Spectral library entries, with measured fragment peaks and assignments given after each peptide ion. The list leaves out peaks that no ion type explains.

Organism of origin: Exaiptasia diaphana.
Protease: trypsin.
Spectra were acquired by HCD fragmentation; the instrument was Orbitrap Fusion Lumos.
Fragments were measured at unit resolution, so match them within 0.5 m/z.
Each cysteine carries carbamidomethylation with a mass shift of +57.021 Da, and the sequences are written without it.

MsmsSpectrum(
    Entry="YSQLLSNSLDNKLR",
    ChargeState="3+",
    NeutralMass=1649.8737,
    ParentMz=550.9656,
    peakList=[(136.1,1.00,"immonium Y"),(175.1,0.61,"y1"),(223.2,0.22,"a2"),(288.3,0.66,"y2"),(362.3,0.21,"b3-NH3"),(399.3,0.28,"y3-NH3"),(480.4,0.21,"y8++"),(524.0,0.42,"y9++"),(530.5,0.23,"y4"),(580.5,0.44,"y10++"),(645.3,0.25,"y5"),(744.6,0.31,"y13++"),(1046.6,0.34,"y9")]
)
Estimated confidence: 99%

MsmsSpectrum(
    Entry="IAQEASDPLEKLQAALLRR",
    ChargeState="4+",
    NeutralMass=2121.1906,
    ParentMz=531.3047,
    peakList=[(175.2,0.09,"y1"),(185.2,0.26,"b2"),(470.0,0.53,"y12+++"),(508.5,0.14,"y13+++"),(513.3,0.15,"b5"),(535.1,0.18,"y9++"),(537.4,0.13,"y14+++"),(561.4,0.33,"y15+++"),(599.6,0.32,"y10++"),(604.2,0.13,"y16+++"),(656.1,0.18,"y11++"),(704.6,1.00,"y12++"),(762.3,0.18,"y13++"),(805.7,0.35,"y14++"),(841.2,0.38,"y15++"),(905.8,0.42,"y16++")]
)
Estimated confidence: 99%

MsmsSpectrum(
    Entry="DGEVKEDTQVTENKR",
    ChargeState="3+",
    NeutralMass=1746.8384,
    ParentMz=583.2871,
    peakList=[(173.1,0.14,"b2"),(175.1,0.18,"y1"),(302.2,0.34,"b3"),(303.2,0.10,"y2"),(324.3,0.18,"y5++"),(417.3,0.16,"y3"),(437.7,0.18,"b8++ or y7++"),(502.0,0.25,"b9++"),(529.3,0.10,"b5"),(546.3,0.33,"y4"),(551.5,0.11,"b10++"),(577.4,0.24,"precursor-H2O+++"),(610.5,0.15,"y10++"),(647.5,1.00,"y5"),(648.5,0.38,"y5 iso1"),(666.5,0.10,"b12++"),(674.6,0.35,"y11++"),(724.1,0.25,"y12++"),(746.5,0.48,"y6"),(747.5,0.19,"y6 iso1"),(773.4,0.17,"b7"),(778.6,0.13,"b14-H2O++"),(874.5,0.37,"y7 or b8"),(1002.5,0.25,"b9"),(1003.6,0.12,"b9 iso1")]
)
Estimated confidence: 99%

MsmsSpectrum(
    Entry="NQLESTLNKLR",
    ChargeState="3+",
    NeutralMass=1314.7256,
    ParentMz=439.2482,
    peakList=[(157.1,0.23,"y1-H2O"),(175.1,0.53,"y1"),(215.2,0.35,"a2 or y5+++"),(226.1,0.46,"b2-NH3"),(243.1,0.51,"b2"),(249.1,0.35,"y6+++"),(288.3,0.43,"y2"),(322.3,0.27,"y5++"),(372.8,0.40,"y6++"),(416.5,1.00,"y7++ or y3"),(481.0,0.73,"y8++"),(530.4,0.76,"y4"),(537.5,0.35,"y9++"),(643.5,0.31,"y5"),(744.5,0.18,"y6"),(831.6,0.46,"y7"),(832.5,0.25,"y7 iso1"),(960.5,0.19,"y8")]
)
Estimated confidence: 99%

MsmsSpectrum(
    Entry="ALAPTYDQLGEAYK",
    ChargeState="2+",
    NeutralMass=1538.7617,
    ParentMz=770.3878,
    peakList=[(129.2,1.00,"y1-H2O"),(136.2,0.47,"immonium Y"),(147.2,0.32,"y1"),(157.1,0.43,"a2"),(167.1,0.18,"b2-H2O"),(185.2,0.76,"b2"),(310.2,0.25,"y2"),(381.3,0.24,"y3"),(567.4,0.32,"y5"),(634.0,0.21,"y11-H2O++"),(643.1,0.66,"y11++"),(680.3,0.21,"y6"),(761.5,0.19,"precursor-H2O++"),(808.6,0.18,"y7"),(923.5,0.31,"y8"),(924.5,0.18,"y8 iso1"),(1086.5,0.38,"y9"),(1087.6,0.19,"y9 iso1"),(1187.6,0.34,"y10"),(1284.7,0.31,"y11"),(1285.7,0.20,"y11 iso1")]
)
Estimated confidence: 99%

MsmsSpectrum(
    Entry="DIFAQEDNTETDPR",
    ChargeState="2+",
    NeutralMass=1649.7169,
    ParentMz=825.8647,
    peakList=[(120.1,0.27,"immonium F"),(175.1,0.10,"y1"),(201.2,0.28,"a2"),(229.2,0.19,"b2"),(254.3,0.04,"y2-H2O"),(272.2,1.00,"y2"),(376.2,0.14,"b3"),(447.3,0.07,"b4"),(488.3,0.04,"y4"),(718.4,0.06,"y6"),(832.5,0.06,"y7"),(916.4,0.04,"b8-NH3"),(947.5,0.13,"y8"),(948.5,0.04,"y8 iso1"),(1058.5,0.04,"y9-H2O"),(1059.5,0.04,"y9-NH3"),(1076.5,0.15,"y9"),(1077.5,0.07,"y9 iso1"),(1187.5,0.06,"y10-NH3"),(1204.6,0.11,"y10"),(1205.6,0.04,"y10 iso1"),(1275.6,0.09,"y11"),(1276.6,0.04,"y11 iso1")]
)
Estimated confidence: 99%